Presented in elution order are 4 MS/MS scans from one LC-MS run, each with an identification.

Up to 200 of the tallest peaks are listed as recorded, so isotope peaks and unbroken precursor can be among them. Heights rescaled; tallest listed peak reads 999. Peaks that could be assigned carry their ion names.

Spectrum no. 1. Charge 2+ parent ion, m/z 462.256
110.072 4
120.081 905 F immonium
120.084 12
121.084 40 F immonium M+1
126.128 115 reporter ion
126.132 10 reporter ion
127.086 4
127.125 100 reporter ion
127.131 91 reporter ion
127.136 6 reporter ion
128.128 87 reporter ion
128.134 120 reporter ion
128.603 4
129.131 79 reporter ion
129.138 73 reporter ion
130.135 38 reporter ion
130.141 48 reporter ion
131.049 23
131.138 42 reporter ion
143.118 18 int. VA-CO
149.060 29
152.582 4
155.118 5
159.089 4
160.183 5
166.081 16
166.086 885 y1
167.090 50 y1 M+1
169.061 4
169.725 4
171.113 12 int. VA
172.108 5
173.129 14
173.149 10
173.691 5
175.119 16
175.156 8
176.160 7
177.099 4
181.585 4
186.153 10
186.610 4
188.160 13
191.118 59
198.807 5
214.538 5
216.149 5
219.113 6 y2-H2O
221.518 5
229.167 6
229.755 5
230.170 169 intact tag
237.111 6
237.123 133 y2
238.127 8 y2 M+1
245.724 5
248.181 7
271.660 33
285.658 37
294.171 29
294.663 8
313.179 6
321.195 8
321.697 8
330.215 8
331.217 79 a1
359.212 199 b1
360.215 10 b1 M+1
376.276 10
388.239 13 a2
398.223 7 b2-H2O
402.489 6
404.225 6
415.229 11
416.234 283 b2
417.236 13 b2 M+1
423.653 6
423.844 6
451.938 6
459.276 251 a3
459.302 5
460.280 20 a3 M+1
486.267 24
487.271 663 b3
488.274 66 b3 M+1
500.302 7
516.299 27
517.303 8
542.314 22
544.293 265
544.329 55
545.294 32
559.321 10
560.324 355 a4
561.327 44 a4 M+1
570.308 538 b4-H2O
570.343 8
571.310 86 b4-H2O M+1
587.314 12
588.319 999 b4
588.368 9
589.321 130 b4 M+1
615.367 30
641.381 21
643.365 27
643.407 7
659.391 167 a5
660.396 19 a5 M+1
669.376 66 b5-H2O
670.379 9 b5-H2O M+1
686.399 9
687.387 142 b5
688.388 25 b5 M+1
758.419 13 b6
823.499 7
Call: (tmt)-EGATVAF (almost certain)
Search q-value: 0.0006

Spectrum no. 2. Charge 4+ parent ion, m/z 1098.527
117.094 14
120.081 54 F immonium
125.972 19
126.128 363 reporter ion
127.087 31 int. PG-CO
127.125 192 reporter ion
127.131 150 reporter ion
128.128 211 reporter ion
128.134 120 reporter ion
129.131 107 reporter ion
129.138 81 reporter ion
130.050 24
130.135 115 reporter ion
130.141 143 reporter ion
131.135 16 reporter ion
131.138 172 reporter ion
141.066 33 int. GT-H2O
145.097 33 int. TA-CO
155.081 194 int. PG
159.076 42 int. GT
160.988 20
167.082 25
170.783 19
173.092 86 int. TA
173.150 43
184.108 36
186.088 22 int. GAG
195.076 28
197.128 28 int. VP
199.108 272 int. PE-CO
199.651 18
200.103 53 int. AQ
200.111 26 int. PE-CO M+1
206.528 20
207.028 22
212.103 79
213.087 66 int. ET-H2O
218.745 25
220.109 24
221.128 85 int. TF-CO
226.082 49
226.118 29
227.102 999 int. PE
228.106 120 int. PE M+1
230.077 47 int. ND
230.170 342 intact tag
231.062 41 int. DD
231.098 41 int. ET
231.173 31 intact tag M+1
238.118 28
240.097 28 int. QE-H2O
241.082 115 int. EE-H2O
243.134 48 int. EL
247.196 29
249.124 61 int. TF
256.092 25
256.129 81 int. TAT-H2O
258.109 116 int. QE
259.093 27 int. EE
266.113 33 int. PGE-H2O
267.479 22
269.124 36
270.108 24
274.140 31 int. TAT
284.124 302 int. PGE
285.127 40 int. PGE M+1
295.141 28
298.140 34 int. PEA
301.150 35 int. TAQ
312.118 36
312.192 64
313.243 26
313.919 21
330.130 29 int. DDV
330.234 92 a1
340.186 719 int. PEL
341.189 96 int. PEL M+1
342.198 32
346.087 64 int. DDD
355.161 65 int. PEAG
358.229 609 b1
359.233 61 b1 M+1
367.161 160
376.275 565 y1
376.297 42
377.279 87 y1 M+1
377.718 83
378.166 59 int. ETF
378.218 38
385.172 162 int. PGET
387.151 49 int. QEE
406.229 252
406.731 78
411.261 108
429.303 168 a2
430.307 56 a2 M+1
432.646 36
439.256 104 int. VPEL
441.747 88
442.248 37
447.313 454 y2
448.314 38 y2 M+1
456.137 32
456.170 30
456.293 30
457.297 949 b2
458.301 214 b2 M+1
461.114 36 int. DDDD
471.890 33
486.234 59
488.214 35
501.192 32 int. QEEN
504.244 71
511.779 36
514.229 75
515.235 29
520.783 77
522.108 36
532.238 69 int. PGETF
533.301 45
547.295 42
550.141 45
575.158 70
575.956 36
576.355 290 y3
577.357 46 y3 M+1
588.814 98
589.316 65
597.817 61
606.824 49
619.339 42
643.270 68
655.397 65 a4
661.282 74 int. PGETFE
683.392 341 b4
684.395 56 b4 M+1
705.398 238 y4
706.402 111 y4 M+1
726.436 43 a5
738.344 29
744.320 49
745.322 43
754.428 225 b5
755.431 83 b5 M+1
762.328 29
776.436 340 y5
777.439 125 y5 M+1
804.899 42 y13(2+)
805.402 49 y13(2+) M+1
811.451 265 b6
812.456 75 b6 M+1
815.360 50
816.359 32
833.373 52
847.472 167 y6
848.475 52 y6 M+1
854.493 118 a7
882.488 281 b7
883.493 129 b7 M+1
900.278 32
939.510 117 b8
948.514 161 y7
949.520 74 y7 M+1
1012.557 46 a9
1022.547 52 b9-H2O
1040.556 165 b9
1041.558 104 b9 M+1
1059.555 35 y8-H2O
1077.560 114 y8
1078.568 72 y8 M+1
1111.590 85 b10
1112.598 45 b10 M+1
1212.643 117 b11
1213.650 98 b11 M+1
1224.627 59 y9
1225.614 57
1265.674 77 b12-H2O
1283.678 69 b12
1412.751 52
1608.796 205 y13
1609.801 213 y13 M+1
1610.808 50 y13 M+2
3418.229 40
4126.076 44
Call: (tmt)-QVPEAGAGTATAQEENDDDDVPELVPGETFETAAEEAK(tmt) isolated at M+2 (highly likely); else (tmt)-QVPEAGAGTATAQEEN(deam)DDDDVPELVPGETFETAAEEAK(tmt) isolated at M+1 (less likely)
The 1 Da shift has two readings: isotope or deamidation.
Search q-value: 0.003

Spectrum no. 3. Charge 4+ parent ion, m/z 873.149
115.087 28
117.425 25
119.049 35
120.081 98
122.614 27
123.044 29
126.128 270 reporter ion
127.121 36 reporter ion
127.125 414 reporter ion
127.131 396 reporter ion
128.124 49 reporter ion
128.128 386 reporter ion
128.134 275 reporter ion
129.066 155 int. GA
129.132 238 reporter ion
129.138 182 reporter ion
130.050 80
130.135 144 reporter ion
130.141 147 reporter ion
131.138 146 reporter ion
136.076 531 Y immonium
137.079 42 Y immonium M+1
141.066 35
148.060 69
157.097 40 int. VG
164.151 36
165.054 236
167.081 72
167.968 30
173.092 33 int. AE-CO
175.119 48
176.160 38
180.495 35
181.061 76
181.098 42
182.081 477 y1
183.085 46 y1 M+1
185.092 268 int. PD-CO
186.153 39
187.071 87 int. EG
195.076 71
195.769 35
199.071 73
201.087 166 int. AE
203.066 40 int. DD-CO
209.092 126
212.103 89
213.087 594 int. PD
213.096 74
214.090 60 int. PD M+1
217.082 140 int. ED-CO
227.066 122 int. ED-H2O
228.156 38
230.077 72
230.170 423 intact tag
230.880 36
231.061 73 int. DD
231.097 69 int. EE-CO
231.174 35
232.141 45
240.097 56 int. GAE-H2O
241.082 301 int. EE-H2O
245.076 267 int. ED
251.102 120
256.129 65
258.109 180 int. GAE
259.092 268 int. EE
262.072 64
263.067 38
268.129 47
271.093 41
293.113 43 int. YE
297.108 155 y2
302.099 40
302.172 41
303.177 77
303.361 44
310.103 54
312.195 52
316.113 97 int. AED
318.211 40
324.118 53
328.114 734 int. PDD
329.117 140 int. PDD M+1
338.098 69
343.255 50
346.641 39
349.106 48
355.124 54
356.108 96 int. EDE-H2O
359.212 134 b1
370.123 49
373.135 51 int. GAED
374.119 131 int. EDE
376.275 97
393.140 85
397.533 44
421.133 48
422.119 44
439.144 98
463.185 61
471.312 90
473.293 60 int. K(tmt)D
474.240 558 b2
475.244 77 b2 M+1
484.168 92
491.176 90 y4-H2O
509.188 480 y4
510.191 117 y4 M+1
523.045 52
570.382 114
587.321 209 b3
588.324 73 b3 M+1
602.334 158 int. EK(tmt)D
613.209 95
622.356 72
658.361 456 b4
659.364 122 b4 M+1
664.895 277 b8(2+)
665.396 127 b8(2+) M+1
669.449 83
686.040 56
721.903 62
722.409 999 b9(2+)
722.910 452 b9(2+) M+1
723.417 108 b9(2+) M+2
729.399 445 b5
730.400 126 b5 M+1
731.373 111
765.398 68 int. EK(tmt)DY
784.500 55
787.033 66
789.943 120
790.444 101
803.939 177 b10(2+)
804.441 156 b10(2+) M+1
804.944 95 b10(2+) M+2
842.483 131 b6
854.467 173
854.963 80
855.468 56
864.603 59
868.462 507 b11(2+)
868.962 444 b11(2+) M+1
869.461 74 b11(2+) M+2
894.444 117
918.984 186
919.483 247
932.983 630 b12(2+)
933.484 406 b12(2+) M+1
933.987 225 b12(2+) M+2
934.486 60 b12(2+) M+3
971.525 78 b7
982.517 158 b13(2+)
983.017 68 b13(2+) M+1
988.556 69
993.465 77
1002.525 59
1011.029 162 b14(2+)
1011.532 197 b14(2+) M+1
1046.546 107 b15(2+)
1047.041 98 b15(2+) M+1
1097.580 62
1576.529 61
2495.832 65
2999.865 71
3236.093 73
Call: (tmt)-EDLAALEK(tmt)DYEEVGAEGAEDEEEPDDY isolated at M+1 (almost certain)
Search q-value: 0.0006

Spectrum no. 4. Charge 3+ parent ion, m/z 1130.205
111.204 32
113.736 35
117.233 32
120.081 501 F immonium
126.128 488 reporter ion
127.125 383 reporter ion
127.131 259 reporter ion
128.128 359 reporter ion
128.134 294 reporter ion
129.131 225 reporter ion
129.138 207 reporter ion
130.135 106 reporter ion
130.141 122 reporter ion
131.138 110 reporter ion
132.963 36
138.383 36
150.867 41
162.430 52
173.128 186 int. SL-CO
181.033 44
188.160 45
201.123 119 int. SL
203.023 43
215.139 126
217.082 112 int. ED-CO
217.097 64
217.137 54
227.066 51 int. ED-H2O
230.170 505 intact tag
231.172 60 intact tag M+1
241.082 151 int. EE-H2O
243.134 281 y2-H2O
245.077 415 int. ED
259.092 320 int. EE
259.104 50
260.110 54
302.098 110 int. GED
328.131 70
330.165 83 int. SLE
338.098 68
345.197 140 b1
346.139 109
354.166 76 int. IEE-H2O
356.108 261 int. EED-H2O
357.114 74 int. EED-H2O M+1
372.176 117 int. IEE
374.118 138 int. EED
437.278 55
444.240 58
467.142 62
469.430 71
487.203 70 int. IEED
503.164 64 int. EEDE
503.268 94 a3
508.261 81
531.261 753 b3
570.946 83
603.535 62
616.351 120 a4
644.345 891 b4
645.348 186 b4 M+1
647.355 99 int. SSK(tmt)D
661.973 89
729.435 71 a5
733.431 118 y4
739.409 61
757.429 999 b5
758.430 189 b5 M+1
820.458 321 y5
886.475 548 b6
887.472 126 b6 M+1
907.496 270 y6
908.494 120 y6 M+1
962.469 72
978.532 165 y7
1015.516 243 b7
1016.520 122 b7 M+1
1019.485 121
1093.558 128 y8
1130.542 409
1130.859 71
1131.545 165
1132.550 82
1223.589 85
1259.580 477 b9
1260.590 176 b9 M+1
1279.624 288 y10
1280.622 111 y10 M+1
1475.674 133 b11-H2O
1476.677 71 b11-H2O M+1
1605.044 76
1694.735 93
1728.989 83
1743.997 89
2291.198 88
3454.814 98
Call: (tmt)-DGEIIEEDEFSLEELMGEDASSK(tmt)DEL isolated at M+1 (almost certain)
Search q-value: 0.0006

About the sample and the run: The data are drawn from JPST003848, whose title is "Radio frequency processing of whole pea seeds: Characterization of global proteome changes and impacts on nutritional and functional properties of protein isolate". Organism of origin: Lathyrus oleraceus subsp. oleraceus. Sample details: material: seed protein isolate. Proteolysis: trypsin. Data were collected with HCD fragmentation on Q Exactive.